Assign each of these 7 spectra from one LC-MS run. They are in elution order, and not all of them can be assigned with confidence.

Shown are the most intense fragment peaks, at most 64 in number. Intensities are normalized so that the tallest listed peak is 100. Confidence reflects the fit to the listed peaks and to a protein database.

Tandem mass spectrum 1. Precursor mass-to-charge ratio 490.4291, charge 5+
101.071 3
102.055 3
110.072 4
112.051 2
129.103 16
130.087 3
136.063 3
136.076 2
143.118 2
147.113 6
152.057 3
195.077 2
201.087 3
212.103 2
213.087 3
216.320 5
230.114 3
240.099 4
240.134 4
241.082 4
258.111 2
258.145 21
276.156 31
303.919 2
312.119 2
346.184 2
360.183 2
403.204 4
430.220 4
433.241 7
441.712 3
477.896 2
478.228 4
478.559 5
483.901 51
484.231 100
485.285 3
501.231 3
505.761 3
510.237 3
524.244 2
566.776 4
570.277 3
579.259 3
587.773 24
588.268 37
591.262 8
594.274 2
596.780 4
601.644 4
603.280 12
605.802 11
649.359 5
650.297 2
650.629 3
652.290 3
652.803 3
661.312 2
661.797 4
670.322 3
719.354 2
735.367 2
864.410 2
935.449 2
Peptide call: not identified

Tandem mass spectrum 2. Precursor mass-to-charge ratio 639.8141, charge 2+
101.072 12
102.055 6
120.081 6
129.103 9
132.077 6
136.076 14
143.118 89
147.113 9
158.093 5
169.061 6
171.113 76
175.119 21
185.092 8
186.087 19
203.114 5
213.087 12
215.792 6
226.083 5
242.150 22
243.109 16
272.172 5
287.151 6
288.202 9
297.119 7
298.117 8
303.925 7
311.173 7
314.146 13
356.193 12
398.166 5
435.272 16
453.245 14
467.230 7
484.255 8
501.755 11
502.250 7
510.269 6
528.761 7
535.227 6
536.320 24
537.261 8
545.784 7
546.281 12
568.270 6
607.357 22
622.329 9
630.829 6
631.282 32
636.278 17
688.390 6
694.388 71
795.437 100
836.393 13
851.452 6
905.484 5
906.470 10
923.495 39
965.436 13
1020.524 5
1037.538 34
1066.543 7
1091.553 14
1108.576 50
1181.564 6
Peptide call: PDSQYGELIEK (prob. 65%)
Interpreted peaks:
147.113  y1
688.390  y6
851.452  y7
1066.543  y9
1181.564  y10
213.087  b2
129.103  y1-H2O
185.092  a2
101.072  Imm-Q
102.055  Imm-E
136.076  Imm-Y

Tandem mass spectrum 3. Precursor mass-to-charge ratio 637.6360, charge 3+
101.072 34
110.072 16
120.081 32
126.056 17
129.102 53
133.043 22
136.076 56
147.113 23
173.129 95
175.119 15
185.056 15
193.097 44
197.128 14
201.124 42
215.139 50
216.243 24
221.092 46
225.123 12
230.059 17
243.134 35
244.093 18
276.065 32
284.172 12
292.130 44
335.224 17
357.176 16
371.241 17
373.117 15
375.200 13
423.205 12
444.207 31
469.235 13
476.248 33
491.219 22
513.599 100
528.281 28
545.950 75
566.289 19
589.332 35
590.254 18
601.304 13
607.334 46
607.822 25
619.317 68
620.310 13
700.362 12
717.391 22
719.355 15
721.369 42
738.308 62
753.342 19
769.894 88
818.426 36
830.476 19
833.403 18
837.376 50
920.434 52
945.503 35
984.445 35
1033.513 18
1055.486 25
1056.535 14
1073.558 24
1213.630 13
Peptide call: C[+57.0215]DPPPMPTC[+57.0215]AN[+0.9840]GLKPVR (prob. 80%)
Interpreted peaks:
175.119  y1
371.241  y3
335.224  y6(2+)
1213.630  y11
721.369  y13(2+)
769.894  y14(2+)
513.599  y14(3+)
818.426  y15(2+)
545.950  y15(3+)
276.065  b2
373.117  b3
133.043  a1

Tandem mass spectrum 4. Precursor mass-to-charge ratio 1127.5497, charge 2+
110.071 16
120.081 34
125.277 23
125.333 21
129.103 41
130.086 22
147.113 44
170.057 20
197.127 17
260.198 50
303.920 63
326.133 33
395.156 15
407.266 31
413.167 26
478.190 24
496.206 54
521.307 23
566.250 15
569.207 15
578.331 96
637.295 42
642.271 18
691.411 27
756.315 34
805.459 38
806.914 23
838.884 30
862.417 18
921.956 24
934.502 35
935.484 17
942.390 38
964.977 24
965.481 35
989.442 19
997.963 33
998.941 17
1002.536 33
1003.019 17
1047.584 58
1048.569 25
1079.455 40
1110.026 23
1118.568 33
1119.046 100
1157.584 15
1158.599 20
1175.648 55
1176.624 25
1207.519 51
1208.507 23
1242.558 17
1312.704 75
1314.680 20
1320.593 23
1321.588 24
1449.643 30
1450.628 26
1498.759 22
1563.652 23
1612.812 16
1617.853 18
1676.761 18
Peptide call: VN[-17.0265]ESTQNWHQLENIGNFIK (prob. 70%)
Interpreted peaks:
147.113  y1
260.198  y2
407.266  y3
521.307  y4
578.331  y5
691.411  y6
805.459  y7
934.502  y8
1047.584  y9
1175.648  y10
1312.704  y11
1498.759  y12
1612.812  y13
806.914  y13(2+)
964.977  y16(2+)
326.133  b3
413.167  b4
642.271  b6
756.315  b7
942.390  b8
1079.455  b9
1207.519  b10
1320.593  b11
1449.643  b12
1563.652  b13
1676.761  b14
838.884  b14(2+)
997.963  b17(2+)
129.103  y1-H2O
130.086  y1-NH3
1158.599  y10-NH3
862.417  y14-NH3(2+)
395.156  b4-H2O
496.206  b5-H2O
989.442  b17-NH3(2+)
1119.046  precursor-NH3(2+)
566.250  internal-QNWH
110.071  Imm-H
120.081  Imm-F
965.481  y16(2+) isotope
1321.588  b11 isotope

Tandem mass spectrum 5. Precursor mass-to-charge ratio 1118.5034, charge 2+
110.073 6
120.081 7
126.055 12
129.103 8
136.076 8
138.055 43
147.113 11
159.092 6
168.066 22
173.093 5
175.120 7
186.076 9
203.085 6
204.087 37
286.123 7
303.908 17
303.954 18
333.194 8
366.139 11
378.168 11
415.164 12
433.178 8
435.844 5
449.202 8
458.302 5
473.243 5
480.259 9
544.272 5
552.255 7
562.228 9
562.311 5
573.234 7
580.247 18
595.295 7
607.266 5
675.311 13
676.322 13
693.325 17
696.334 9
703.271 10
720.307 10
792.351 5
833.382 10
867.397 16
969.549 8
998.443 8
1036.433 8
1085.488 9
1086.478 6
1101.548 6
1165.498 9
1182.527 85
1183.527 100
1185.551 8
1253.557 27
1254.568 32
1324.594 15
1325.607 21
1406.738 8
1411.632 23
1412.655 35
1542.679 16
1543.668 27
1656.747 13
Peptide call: MATEFIMSAAPSMGNTDFWK as its M+1 isotope (prob. 99%)
Residues the ladder does not order: M1-A2, T3-E4, G14-N15
Interpreted peaks:
147.113  y1
333.194  y2
480.259  y3
595.295  y4
696.334  y5
867.397  y7
998.443  y8
1085.488  y9
1182.527  y10
1253.557  y11
1324.594  y12
1411.632  y13
1542.679  y14
203.085  b2
433.178  b4
580.247  b5
693.325  b6
129.103  y1-H2O
1165.498  y10-NH3
286.123  b3-H2O
415.164  b4-H2O
562.228  b5-H2O
675.311  b6-H2O
378.168  internal-TEF
449.202  internal-ATEF
120.081  Imm-F
159.092  Imm-W
1183.527  y10 isotope
1254.568  y11 isotope
1325.607  y12 isotope

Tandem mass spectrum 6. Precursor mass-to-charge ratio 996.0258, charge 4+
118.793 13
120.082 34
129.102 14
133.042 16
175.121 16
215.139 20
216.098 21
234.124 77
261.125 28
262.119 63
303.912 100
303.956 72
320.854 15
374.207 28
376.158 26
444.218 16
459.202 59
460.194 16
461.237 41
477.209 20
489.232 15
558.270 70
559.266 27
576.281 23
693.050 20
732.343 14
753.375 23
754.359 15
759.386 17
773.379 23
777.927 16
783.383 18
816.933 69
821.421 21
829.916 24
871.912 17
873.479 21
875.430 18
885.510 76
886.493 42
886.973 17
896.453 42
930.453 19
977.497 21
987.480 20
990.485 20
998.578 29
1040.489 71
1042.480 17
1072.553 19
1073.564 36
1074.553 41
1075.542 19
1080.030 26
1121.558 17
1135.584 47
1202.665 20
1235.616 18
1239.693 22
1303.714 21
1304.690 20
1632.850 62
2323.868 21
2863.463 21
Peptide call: NFNTVPYIVGINKQEC[+57.0215]GWLLPTMTGFLPADVKLDK as its M+2 isotope (prob. 85%)
Residues the ladder does not order: N1-F2, P6-L19, P21-M23, G25-F26, P28-K35
Interpreted peaks:
885.510  y8
998.578  y9
1202.665  y11
1303.714  y12
1632.850  y15
816.933  y15(2+)
873.479  y16(2+)
262.119  b2
376.158  b3
477.209  b4
576.281  b5
129.102  y1-H2O
459.202  b4-H2O
558.270  b5-H2O
930.453  b16-H2O(2+)
234.124  a2
374.207  internal-PYI
461.237  internal-TVPY
120.082  Imm-F
133.042  Imm-C(cam)

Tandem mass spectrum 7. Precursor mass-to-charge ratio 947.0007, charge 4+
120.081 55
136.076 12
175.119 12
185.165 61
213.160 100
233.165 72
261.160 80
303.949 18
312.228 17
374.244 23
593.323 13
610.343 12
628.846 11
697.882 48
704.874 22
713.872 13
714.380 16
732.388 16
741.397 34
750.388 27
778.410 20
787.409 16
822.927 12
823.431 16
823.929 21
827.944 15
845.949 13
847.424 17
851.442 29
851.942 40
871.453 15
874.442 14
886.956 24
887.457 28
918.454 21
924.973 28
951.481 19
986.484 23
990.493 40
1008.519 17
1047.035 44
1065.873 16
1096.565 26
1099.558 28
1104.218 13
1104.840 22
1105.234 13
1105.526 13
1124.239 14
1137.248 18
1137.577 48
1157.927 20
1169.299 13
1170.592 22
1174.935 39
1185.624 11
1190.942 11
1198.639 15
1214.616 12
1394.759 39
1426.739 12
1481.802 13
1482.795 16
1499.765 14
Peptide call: LFIVDARPAMAATSFVLMTTFPNKELADENQTLK as its M+2 isotope (prob. 90%)
Residues the ladder does not order: L1-F2, A6-A11, T13-F15, P22-L26, E29-K34
Interpreted peaks:
732.388  y6
847.424  y7
918.454  y8
1499.765  y13
750.388  y13(2+)
823.929  y14(2+)
874.442  y15(2+)
924.973  y16(2+)
990.493  y17(2+)
1047.035  y18(2+)
1096.565  y19(2+)
1065.873  y29(3+)
1104.218  y30(3+)
1137.248  y31(3+)
1174.935  y32(3+)
261.160  b2
374.244  b3
1185.624  b11
593.323  b11(2+)
628.846  b12(2+)
845.949  b16(2+)
714.380  y6-H2O
741.397  y13-H2O(2+)
1426.739  b14-H2O
713.872  b14-H2O(2+)
787.409  b15-H2O(2+)
233.165  a2
185.165  internal-IV-CO
213.160  internal-IV
120.081  Imm-F
1137.577  y31(3+) isotope

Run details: In terms of species, the sample is from Mus musculus. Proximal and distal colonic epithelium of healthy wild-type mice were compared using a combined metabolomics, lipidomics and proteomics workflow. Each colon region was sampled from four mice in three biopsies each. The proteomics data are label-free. Recorded for this sample: genotype: wild type; health: healthy. Digestion enzyme: trypsin. These are HCD spectra acquired on Q Exactive HF-X.